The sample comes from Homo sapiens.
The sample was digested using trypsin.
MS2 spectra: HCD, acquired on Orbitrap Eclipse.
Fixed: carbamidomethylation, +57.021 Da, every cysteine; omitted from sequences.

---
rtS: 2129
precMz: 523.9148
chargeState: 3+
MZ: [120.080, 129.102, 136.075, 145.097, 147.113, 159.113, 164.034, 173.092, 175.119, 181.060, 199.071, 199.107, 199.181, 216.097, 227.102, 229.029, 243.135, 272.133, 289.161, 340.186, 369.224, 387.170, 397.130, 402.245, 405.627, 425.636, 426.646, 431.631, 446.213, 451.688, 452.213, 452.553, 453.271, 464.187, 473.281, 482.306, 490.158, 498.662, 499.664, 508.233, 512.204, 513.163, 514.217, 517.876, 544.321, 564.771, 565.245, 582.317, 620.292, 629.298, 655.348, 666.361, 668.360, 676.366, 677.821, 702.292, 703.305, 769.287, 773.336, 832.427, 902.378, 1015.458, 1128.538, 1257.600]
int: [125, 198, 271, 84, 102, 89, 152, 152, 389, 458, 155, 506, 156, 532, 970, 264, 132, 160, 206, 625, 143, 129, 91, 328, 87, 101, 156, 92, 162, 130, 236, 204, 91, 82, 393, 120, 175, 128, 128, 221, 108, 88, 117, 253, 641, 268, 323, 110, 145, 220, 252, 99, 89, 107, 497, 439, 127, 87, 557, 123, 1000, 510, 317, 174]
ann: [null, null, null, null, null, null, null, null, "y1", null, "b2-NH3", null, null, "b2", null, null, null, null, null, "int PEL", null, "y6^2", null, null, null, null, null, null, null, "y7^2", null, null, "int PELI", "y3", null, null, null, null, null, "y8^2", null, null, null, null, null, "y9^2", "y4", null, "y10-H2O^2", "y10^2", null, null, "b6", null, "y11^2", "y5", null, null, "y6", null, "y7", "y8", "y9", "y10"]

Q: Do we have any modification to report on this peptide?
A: No, there is none to report.

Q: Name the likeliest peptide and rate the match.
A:
1. SQPELIEAHTCER (very high, 99%)

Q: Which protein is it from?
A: Tubulin-specific chaperone D (TBCD, Q9BTW9), residues 889 to 901.

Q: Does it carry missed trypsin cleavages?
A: No.